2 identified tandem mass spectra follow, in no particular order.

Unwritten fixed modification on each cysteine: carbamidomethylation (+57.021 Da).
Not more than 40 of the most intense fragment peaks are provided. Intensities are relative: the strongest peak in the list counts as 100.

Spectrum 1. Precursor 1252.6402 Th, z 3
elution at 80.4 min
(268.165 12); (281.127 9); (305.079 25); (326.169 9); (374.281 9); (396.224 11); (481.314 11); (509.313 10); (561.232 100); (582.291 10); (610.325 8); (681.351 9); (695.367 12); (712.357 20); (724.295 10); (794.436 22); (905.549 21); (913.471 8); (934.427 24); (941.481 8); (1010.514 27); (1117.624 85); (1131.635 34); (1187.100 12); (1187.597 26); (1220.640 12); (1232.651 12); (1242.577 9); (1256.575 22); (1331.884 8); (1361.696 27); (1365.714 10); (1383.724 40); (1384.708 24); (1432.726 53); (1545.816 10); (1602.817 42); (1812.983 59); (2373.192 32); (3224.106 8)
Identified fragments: 374.281 is y3+; 905.549 is y8+; 1131.635 is y10+; 1361.696 is y12+; 1432.726 is y13+; 1545.816 is y14+; 1602.817 is y15+; 1812.983 is y17+; 2373.192 is y23+; 1187.100 is y23++; 681.351 is b8+; 794.436 is b9+; 1010.514 is b11+; 1220.640 is b13+; 1383.724 is b14+; 1365.714 is b14-H2O+; 268.165 is internal GPL; 326.169 is internal DPL; 561.232 is internal PGGSFD; 1187.597 is y23++ 13C
Candidate: VAGGPLGEITDPLYPGGSFDPLGLADDPEAFAELKVK (confidence 90%)
Modified residues: none
Molecular formula: C172H263N39O55
Order taken from the database: V1-E8, T10-D11, P12-L13, P15-D20, P21-L22, P28-E29, A30-L34, K35-K37

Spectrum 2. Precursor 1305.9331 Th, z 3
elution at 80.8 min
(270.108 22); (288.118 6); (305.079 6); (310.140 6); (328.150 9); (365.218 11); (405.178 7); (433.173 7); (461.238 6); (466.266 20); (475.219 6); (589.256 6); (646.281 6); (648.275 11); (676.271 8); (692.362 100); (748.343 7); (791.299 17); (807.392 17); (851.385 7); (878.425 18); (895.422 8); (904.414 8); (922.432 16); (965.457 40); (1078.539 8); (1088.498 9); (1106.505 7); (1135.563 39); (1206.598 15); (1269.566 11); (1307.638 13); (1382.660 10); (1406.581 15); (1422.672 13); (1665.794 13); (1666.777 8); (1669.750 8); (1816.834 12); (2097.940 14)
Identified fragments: 365.218 is y3+; 466.266 is y4+; 692.362 is y6+; 807.392 is y7+; 878.425 is y8+; 965.457 is y9+; 1078.539 is y10+; 1135.563 is y11+; 1206.598 is y12+; 1307.638 is y13+; 1422.672 is y14+; 2097.940 is y20+; 1669.750 is y32++; 270.108 is internal PGD; 288.118 is internal TGE; 310.140 is internal PET-H2O; 328.150 is internal PET; 433.173 is internal PGDY; 461.238 is internal PSYL; 475.219 is internal PETF; 676.271 is internal PGDYGW
Candidate: YLGPFSGDSPSYLTGEFPGDYGWDTAGLSADPETFAK (confidence 90%)
Modified residues: none
Molecular formula: C180H247N39O60
Order taken from the database: Y1-F5, S6-F17, P18-W23, P32-E33, F35-K37

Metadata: The protease used was trypsin. Note that the data were acquired on Q Exactive HF with HCD fragmentation.